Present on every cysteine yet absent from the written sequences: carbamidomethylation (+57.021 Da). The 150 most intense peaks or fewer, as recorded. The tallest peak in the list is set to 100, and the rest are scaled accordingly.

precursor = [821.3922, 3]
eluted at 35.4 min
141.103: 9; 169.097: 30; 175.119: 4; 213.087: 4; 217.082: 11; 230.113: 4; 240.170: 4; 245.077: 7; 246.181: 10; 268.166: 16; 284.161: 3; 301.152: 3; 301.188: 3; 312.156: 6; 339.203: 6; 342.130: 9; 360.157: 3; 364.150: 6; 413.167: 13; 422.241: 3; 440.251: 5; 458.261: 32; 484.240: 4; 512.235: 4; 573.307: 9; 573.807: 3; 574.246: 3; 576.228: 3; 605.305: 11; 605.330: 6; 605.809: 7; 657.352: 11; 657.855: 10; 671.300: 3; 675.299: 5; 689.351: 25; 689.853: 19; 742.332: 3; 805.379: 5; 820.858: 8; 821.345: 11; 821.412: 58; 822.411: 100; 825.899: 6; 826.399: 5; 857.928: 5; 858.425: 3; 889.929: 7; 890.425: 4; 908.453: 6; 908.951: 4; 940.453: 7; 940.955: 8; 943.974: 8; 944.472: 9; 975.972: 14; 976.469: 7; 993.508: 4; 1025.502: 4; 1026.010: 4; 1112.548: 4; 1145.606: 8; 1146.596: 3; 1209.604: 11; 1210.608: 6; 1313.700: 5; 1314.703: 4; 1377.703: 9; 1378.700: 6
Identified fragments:
ion	m/z
y3 +GPK	301.188
y10	1112.548
y11 +P	1209.604
y11++	605.305
y13 +PA	1377.703
y13++	689.351
y16++ +ASD	825.899
y18++ +GA	889.929
y19++ +T	940.453
y20++ +A	975.972
y21++ +V	1025.502
b2 +DE	245.077
b3 +P	342.130
b4 +A	413.167
b5 +V	512.235
y3-NH3	284.161
y11-CH4SO	1145.606
y11-CH4SO++	573.307
y13-CH4SO	1313.700
y13-CH4SO++	657.352
y18-CH4SO++	857.928
y19-CH4SO++	908.453
y20-CH4SO++	943.974
y21-CH4SO++	993.508
a2	217.082
a5	484.240
int(ATG)	230.113
int(PAV)	268.166
int(ATGA)	301.152
int(PAVA)	339.203
int(PAVAT)	440.251
y11-CH4SO++ iso1	573.807
y11++ iso1	605.809
y13-CH4SO++ iso1	657.855
y13++ iso1	689.853
y16++ iso1	826.399
y18-CH4SO++ iso1	858.425
y18++ iso1	890.425
y19-CH4SO++ iso1	908.951
y19++ iso1	940.955
y20-CH4SO++ iso1	944.472
y20++ iso1	976.469
y21++ iso1	1026.010
y11 iso1	1210.608
y13-CH4SO iso1	1314.703
y13 iso1	1378.700
Best match: DEPAVATGAASDPAPPGRPQEM(ox)GPK, probable, 90%
Explained intensity: 52%
Backbone bonds with an ion: 11 of 24
From protein: Cyclic nucleotide-gated channel beta-1 (CNGB1, Q14028)
Protein positions: 182-206
Precursor neutral mass: 2461.155 Da
Order not fixed by the main ion series: D1-E2, G8-A9, A10-D12, P13-A14, P16-M22, G23-K25

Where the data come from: Sample origin: Homo sapiens. Sample details: clinical group: histologically normal; time: adult; material: retina; extract: basic reversed-phase peptide fractionation; method: basic reversed-phase fractionation, LTQ Orbitrap Elite; fraction: 17. Digest: trypsin. The data were collected using HCD fragmentation.